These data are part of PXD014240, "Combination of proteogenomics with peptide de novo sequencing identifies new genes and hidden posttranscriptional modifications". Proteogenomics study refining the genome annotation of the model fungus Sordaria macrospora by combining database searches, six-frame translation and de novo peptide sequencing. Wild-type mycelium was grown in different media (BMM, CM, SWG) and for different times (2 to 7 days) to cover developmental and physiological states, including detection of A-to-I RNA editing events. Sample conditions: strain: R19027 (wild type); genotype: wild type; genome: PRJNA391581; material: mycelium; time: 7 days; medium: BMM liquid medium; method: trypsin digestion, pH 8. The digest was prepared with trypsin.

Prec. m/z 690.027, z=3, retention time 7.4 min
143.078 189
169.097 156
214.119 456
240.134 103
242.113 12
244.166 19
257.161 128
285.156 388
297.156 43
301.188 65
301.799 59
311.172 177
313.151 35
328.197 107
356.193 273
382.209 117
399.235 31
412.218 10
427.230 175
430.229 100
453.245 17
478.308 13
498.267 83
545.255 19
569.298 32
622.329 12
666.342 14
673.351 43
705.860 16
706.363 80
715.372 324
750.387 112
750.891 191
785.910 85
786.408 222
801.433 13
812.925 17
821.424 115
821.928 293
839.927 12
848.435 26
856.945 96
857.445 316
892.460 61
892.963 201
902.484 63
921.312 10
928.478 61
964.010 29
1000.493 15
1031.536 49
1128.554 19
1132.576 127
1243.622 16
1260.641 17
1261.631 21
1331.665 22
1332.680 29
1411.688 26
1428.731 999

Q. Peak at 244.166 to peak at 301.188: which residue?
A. The residue mass of glycine (G) is 57.021, which matches the gap of 57.022.

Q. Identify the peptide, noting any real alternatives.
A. AAAAAAAAAPAQTETKKDEGPK
Confidence in the match: 0.99
Alternative assignments: nothing close

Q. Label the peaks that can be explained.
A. 169.097 (int. AP); 214.119 (b3); 240.134 (int. AAP); 244.166 (y2); 257.161 (a4); 285.156 (b4); 297.156 (int. PAQ); 301.188 (y3); 311.172 (int. AAAP); 328.197 (a5); 356.193 (b5); 399.235 (a6); 412.218 (y4-H2O); 427.230 (b6); 430.229 (y4); 498.267 (b7); 545.255 (y5); 569.298 (b8); 622.329 (b9-H2O); 666.342 (y12^2+); 673.351 (y6); 705.860 (y13-H2O^2+); 706.363 (y13-NH3^2+); 750.387 (y14^2+); 750.891 (y14^2+ isotope); 785.910 (y15^2+); 821.424 (y16^2+); 848.435 (y17-NH3^2+); 856.945 (y17^2+); 892.460 (y18^2+); 902.484 (y8); 1031.536 (y9); 1132.576 (y10); 1243.622 (y11-NH3); 1260.641 (y11); 1331.665 (y12); 1332.680 (y12 isotope); 1428.731 (y13)

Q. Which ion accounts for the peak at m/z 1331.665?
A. m/z 1331.665, ion y12, the last 12 residues (AQTETKKDEGPK), charge 1+.

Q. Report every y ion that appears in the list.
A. y2, y3, y4, y5, y6, y8, y9, y10, y11, y12, y13, y14, y15, y16, y17 and y18.

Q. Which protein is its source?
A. Altered inheritance of mitochondria protein 21 (SMACR_03393, A0A8S8ZTY2), residues 816 to 837.

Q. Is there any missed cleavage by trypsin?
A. The peptide has 2, after K16 and K17.